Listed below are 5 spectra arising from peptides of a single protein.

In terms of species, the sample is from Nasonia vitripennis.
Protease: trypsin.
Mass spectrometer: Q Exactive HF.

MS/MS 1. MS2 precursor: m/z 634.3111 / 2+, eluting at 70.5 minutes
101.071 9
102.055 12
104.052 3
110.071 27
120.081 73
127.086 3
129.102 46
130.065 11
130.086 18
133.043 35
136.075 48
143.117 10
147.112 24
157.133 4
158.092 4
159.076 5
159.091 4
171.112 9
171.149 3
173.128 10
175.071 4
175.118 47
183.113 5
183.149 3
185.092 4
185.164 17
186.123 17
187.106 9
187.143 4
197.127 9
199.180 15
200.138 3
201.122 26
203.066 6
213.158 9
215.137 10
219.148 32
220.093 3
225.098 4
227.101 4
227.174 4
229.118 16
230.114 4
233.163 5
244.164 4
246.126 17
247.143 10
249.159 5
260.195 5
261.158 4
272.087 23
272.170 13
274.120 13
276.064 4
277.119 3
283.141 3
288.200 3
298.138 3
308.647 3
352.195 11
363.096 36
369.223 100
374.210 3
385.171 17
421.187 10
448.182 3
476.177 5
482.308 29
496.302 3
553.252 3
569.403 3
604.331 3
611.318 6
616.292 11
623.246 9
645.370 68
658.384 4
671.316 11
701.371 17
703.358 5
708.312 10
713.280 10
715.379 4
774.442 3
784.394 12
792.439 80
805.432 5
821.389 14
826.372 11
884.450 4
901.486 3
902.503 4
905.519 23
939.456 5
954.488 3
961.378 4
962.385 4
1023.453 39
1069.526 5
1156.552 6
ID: SDC[Carbamidomethyl]LFYLPPR [0.99]
Explained peaks: {"y1 +R": 175.118, "y2 +P": 272.170, "y3 +P": 369.223, "y4 +L": 482.308, "y5 +Y": 645.370, "y6 +F": 792.439, "y7 +L": 905.519, "b2 +SD": 203.066, "b3 +C[Carbamidomethyl]": 363.096, "b4 +L": 476.177, "b5 +F": 623.246, "y1-NH3": 158.092, "y3-NH3": 352.195, "a2": 175.071, "a4": 448.182, "LF-CO internal": 233.163, "C[Carbamidomethyl]L-CO internal": 246.126, "LF internal": 261.158, "C[Carbamidomethyl]L internal": 274.120, "DC[Carbamidomethyl] internal": 276.064, "C[Carbamidomethyl]LF internal": 421.187, "imm(F)": 120.081, "imm(C(cam))": 133.043, "imm(Y)": 136.075}

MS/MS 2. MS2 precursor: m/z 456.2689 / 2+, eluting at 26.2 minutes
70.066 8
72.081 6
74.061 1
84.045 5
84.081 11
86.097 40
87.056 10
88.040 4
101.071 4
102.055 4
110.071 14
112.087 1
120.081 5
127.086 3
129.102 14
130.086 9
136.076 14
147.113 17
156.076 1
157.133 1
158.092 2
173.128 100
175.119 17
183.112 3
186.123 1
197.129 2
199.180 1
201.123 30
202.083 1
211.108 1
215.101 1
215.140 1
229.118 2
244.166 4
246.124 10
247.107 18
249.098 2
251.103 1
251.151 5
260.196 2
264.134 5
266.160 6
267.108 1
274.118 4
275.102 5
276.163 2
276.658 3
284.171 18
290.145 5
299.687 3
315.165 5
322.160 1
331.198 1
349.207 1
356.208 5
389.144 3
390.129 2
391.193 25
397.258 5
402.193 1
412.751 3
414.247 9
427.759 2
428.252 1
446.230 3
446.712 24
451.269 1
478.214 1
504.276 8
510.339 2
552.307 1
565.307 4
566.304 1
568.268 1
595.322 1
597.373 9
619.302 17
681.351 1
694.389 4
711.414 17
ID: SLNSIIHK [0.99]
Explained peaks: {"y1 +K": 147.113, "y2 +H": 284.171, "y3 +I": 397.258, "y4 +I": 510.339, "y5 +S": 597.373, "y6 +N": 711.414, "y6 2+": 356.208, "y7 2+ +L": 412.751, "b2 +SL": 201.123, "b3 +N": 315.165, "b4 +S": 402.193, "y1-H2O": 129.102, "y1-NH3": 130.086, "y2-H2O": 266.160, "y6-NH3": 694.389, "b2-H2O": 183.112, "a2": 173.128, "NS internal": 202.083, "IH internal": 251.151, "LNSI internal": 428.252, "SIIH internal": 451.269, "imm(K-NH3)": 84.081, "imm(L/I)": 86.097, "imm(N)": 87.056, "imm(H)": 110.071}

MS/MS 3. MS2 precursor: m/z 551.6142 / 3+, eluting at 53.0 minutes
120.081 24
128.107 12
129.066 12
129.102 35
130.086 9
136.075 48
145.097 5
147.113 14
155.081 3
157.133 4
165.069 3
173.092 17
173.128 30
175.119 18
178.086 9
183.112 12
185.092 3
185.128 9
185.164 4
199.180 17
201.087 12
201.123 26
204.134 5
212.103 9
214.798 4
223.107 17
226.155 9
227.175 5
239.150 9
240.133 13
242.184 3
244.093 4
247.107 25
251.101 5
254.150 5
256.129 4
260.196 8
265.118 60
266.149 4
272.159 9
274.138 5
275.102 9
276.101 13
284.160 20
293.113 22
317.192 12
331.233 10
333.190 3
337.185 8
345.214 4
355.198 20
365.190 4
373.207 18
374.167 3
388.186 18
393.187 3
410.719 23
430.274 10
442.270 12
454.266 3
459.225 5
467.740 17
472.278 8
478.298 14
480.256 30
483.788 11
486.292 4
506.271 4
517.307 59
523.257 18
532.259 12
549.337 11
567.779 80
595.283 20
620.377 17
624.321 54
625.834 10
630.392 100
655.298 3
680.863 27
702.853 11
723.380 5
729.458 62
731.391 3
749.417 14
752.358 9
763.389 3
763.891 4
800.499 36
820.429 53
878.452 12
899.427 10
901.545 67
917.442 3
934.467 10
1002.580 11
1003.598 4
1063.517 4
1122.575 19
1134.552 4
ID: EYLLAENPKDFGTR [0.99]
Explained peaks: {"y1 +R": 175.119, "y3 +GT": 333.190, "y4 +F": 480.256, "y5 +D": 595.283, "y6 +K": 723.380, "y7 +P": 820.429, "y7 2+": 410.719, "y8 +N": 934.467, "y8 2+": 467.740, "y9 +E": 1063.517, "y9 2+": 532.259, "y10 +A": 1134.552, "y10 2+": 567.779, "y11 2+ +L": 624.321, "y12 2+ +L": 680.863, "b2 +EY": 293.113, "y8-NH3": 917.442, "y8-NH3 2+": 459.225, "y9-H2O 2+": 523.257, "b2-H2O": 275.102, "b3-H2O": 388.186, "a2": 265.118, "imm(F)": 120.081, "imm(Y)": 136.075}
Probable co-eluting peptide: VTTAVLSIAAR/2 at m/z 551.33, with b2 201.123, y3 317.192, b4 373.207, y4 430.274, b5 472.278, y5 517.307, y6 630.392, y7 729.458, y8 800.499, y9 901.545

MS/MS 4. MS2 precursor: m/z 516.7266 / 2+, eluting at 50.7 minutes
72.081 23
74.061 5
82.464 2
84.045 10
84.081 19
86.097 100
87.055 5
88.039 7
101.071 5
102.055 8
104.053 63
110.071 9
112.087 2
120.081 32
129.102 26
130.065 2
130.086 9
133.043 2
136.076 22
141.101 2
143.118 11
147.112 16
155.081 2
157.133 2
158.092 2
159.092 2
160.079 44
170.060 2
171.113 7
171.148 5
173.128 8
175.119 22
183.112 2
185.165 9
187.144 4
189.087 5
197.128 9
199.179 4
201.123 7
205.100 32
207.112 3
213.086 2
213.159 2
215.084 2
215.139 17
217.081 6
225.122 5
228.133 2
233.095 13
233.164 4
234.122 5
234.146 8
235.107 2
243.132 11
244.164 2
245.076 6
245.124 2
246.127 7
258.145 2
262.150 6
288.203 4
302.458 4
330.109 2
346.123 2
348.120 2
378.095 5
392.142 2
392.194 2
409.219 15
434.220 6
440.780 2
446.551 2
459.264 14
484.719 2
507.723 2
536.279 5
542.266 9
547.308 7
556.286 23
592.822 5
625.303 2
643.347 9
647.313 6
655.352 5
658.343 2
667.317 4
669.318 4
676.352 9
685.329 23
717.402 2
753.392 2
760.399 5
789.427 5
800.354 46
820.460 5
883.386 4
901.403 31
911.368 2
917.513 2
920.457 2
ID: MTDEFFSR [0.99]
Explained peaks: {"y1 +R": 175.119, "y2 +S": 262.150, "y3 +F": 409.219, "y4 +F": 556.286, "y5 +E": 685.329, "y6 +D": 800.354, "y7 +T": 901.403, "b2 +MT": 233.095, "b3 +D": 348.120, "y1-NH3": 158.092, "y2-NH3": 245.124, "y3-NH3": 392.194, "y5-H2O": 667.317, "y7-H2O": 883.386, "b2-H2O": 215.084, "b3-H2O": 330.109, "a2": 205.100, "precursor-H2O 2+": 507.723, "TDE internal": 346.123, "DEF internal": 392.142, "imm(T)": 74.061, "imm(E-H2O)": 84.045, "imm(D)": 88.039, "imm(E)": 102.055, "imm(M)": 104.053, "imm(R-NH3)": 112.087, "imm(F)": 120.081}

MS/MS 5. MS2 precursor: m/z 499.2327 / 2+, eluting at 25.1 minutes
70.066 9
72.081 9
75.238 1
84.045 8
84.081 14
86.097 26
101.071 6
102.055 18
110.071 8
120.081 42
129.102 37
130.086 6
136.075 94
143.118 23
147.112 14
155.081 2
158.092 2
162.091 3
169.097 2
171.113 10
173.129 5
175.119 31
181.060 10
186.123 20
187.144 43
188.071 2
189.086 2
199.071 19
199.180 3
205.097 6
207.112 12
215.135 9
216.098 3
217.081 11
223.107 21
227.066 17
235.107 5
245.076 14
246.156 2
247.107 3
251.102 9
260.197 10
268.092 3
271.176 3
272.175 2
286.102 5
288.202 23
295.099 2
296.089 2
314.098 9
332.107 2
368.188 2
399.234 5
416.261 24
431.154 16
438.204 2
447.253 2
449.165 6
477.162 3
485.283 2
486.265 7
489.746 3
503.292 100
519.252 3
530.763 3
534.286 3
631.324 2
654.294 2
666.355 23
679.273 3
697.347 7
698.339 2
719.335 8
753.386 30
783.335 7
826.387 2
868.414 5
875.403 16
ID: EDSYSQLR [0.99]
Explained peaks: {"y1 +R": 175.119, "y2 +L": 288.202, "y3 +Q": 416.261, "y4 +S": 503.292, "y5 +Y": 666.355, "y6 +S": 753.386, "y7 +D": 868.414, "b2 +ED": 245.076, "b3 +S": 332.107, "y1-NH3": 158.092, "y2-NH3": 271.176, "y3-NH3": 399.234, "y4-H2O": 485.283, "y4-NH3": 486.265, "y6-H2O 2+": 368.188, "b2-H2O": 227.066, "b3-H2O": 314.098, "b4-H2O": 477.162, "a1": 102.055, "a2": 217.081, "SQ internal": 216.098, "SY-CO internal": 223.107, "SY internal": 251.102, "imm(E-H2O)": 84.045, "imm(L/I)": 86.097, "imm(Q)": 101.071, "imm(Y)": 136.075}

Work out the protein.
Uncharacterized protein (A0A7M7TCT7).

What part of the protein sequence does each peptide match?
SLNSIIHK (60-67), SDCLFYLPPR (415-424), MTDEFFSR (645-652), EDSYSQLR (968-975), EYLLAENPKDFGTR (1122-1135).

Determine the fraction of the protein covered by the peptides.
48 of 1246 residues; coverage 4%.